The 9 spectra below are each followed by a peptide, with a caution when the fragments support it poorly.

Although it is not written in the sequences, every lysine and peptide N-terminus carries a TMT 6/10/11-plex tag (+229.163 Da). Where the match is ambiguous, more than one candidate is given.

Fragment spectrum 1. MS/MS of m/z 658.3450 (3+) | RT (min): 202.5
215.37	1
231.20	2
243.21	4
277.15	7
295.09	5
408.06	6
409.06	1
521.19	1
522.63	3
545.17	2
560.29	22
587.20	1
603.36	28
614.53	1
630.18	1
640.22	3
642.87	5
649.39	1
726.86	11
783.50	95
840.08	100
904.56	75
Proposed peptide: IGDQEFDHLPALLEF (confidence 0.90)
PTMs: only the fixed ones; Mass error: -0.7 ppm; Cleavages seen: 5 of 14; Species: Homo sapiens
Fragment assignments:
b13++: 840.08
b12++: 783.50
b14++: 904.56
b11++: 726.86
y2-H2O: 277.15
y3: 408.06
b9++: 642.87
y2: 295.09
y3 M+1: 409.06

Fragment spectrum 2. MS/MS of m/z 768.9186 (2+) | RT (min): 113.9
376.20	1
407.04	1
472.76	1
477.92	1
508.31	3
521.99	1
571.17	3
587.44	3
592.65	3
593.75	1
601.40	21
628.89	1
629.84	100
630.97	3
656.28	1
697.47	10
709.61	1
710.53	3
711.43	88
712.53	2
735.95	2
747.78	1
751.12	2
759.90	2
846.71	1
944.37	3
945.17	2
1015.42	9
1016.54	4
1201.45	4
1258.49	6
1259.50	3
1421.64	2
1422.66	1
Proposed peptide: IVEPYIAWGYP (confidence 0.90)
PTMs: only the fixed ones; Mass error: -0.0 ppm; Cleavages seen: 6 of 10; Species: Homo sapiens
Fragment assignments:
b7: 1015.42
b9: 1258.49
b7 M+1: 1016.54
b8: 1201.45
b6: 944.37
b9 M+1: 1259.50
b3: 571.17
prec-H2O++: 759.90
b10: 1421.64
b10 M+1: 1422.66

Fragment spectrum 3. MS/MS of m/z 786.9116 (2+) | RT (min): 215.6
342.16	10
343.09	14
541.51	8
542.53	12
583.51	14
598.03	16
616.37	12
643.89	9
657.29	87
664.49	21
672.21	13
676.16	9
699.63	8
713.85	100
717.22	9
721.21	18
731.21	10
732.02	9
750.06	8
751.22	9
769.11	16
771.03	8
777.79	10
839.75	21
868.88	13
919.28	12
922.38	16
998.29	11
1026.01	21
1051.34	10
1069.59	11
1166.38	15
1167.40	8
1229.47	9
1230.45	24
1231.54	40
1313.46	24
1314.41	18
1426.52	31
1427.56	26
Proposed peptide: GFLEFVEDFIQ (confidence 0.99)
PTMs: only the fixed ones; Mass error: +0.8 ppm; Cleavages seen: 7 of 10; Species: Homo sapiens
Fragment assignments:
b10: 1426.52
b10 M+1: 1427.56
b9: 1313.46
b9 M+1: 1314.41
b6: 922.38
b8: 1166.38
prec-H2O++: 777.79
b7: 1051.34
b4: 676.16
y6: 750.06
b8 M+1: 1167.40

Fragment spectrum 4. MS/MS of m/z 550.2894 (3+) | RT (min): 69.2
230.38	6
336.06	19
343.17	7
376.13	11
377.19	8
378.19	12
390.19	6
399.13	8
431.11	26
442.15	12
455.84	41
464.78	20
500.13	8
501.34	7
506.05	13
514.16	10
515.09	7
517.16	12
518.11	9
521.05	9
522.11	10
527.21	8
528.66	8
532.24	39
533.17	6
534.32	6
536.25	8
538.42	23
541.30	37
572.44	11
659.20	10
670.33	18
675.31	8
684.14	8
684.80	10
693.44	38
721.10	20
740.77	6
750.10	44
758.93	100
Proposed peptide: GQVLSTINTNQMN (confidence 0.80)
Fragment assignments:
b12++: 758.93
b12-H2O++: 750.10
b7-H2O++: 455.84
b11++: 693.44
y6: 721.10
b7++: 464.78
y4: 506.05
b9++: 572.44
b8++: 522.11
b3: 514.16
b6-H2O++: 399.13

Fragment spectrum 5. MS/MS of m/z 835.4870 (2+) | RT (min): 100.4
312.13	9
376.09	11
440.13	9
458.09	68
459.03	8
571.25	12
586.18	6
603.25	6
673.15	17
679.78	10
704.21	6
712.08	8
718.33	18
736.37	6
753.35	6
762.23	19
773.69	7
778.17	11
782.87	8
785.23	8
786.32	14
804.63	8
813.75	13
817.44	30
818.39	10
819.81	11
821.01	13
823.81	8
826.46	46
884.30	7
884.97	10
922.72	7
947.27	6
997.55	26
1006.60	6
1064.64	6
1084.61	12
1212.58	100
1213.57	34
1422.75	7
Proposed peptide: LQVTNVLSQPLTQ (confidence 0.99)
PTMs: only the fixed ones; Mass error: -1.1 ppm; Cleavages seen: 6 of 12; Species: Homo sapiens
Fragment assignments:
b9: 1212.58
y4: 458.09
prec-H2O++: 826.46
b9 M+1: 1213.57
b7: 997.55
y6: 673.15
y7: 786.32
b8: 1084.61
y4-H2O: 440.13
b5: 785.23
y4 M+1: 459.03
b11: 1422.75
b6: 884.30
y5: 586.18

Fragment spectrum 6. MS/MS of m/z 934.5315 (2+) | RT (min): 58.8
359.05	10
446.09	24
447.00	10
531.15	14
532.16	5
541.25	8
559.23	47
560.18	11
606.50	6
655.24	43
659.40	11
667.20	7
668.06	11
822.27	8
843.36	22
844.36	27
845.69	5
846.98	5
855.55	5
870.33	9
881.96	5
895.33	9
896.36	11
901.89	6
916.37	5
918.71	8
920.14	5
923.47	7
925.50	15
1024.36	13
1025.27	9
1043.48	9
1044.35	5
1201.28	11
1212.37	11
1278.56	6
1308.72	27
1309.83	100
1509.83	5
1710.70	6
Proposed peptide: ESLPPAAEPSPVSK isolated at M+1 (confidence 0.99)
PTMs: only the fixed ones; Cleavages seen: 8 of 13; Species: Homo sapiens
Fragment assignments:
b3: 559.23
y11++: 655.24
y11: 1308.72
b2: 446.09
y6: 843.36
a3: 531.15
b8: 1024.36
b3 M+1: 560.18
y4: 659.40
b1: 359.05
b8 M+1: 1025.27
b7: 895.33
y8: 1043.48
b3-H2O: 541.25
y10++: 606.50
y8 M+1: 1044.35

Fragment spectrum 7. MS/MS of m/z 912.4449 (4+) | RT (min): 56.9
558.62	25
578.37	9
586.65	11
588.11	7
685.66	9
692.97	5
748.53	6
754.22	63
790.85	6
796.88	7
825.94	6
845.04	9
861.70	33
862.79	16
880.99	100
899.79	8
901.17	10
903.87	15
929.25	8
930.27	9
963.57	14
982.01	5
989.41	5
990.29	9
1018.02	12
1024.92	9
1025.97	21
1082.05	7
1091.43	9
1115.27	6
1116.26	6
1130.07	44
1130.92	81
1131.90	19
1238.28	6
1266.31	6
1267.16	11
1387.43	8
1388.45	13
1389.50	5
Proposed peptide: QTNNQNWGSQ[Deamidated]PIAQQPLQGGDHSGNYGYK (confidence 0.20); else QTN[Deamidated]NQNWGSQPIAQQPLQGGDHSGNYGYK (confidence 0.20); else QTNN[Deamidated]QNWGSQPIAQQPLQGGDHSGNYGYK (confidence 0.15); else QTNNQN[Deamidated]WGSQPIAQQPLQGGDHSGNYGYK (confidence 0.15)
Fragment assignments for the leading candidate:
y19++: 1130.07
y14++: 861.70
b15++: 963.57
b10: 1388.45
b8++: 586.65
y6: 930.27
y22+++: 845.04
y17++: 1024.92
b24++: 1387.43
b6: 929.25
y20+++: 796.88
b7: 1115.27
y21+++: 825.94
b10 M+1: 1389.50
y16++: 989.41

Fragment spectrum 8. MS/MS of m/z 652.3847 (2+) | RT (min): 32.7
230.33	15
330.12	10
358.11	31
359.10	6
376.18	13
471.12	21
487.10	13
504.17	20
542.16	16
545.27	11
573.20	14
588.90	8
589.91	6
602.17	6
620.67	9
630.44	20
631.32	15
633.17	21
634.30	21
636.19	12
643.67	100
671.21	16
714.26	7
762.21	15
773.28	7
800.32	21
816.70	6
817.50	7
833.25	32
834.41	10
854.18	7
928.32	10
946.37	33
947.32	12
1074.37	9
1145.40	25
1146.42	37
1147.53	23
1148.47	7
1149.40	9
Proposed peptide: QLAEEAGK (confidence 0.65); else QLAEEQK (confidence 0.10); else LQAEEQK (confidence 0.05)
Fragment assignments for the leading candidate:
prec-H2O++: 643.67
y7: 946.37
y6: 833.25
b1: 358.11
b5: 800.32
b2: 471.12
y4: 633.17
y3: 504.17
b3: 542.16
b4: 671.21
y5: 762.21
y3-NH3: 487.10
y1: 376.18
y7 M+1: 947.32
b7: 928.32
y6 M+1: 834.41
a1: 330.12
b6-NH3: 854.18

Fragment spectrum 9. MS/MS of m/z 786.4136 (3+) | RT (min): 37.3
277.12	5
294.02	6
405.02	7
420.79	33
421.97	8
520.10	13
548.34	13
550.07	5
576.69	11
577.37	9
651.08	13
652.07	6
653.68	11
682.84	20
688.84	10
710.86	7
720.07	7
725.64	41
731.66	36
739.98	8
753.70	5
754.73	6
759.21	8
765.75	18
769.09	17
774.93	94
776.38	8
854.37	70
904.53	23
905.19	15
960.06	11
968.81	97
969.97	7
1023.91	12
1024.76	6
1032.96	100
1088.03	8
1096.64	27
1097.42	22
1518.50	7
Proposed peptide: GPVKPTGGPGGGGTQTQQQM[Oxidation] (confidence 0.99)
PTMs: oxidation on M20; Mass error: -0.9 ppm; Cleavages seen: 12 of 19; Species: Homo sapiens
Fragment assignments:
b18++: 1032.96
b17++: 968.81
b15++: 854.37
b4++: 420.79
b19++: 1096.64
b16++: 904.53
b11++: 682.84
y5: 651.08
b6++: 520.10
b7++: 548.34
b18-H2O++ or b18-NH3++: 1023.91
b8++: 576.69
b10++: 653.68
y3-NH3: 405.02
b12++: 710.86
y5 M+1: 652.07
y2: 294.02
y4: 550.07
y2-NH3: 277.12

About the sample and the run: Species of origin: Homo sapiens. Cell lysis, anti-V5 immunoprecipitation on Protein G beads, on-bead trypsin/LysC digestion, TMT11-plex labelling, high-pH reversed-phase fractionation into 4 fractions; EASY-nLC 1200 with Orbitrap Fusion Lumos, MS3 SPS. Recorded for this sample: strain: WM3918; material: melanoma cells; genotype: CRKL overexpression; extract: anti-V5 immunoprecipitation; multiplexed groups: V5-tagged CRKL bait (6 replicates) and untagged CRKL control (5 replicates). The protein sample was treated with trypsin for digestion. The peptide ions were fragmented by CID; the mass spectrometer was Orbitrap Fusion Lumos. Expect fragment mass errors of up to 0.5 m/z.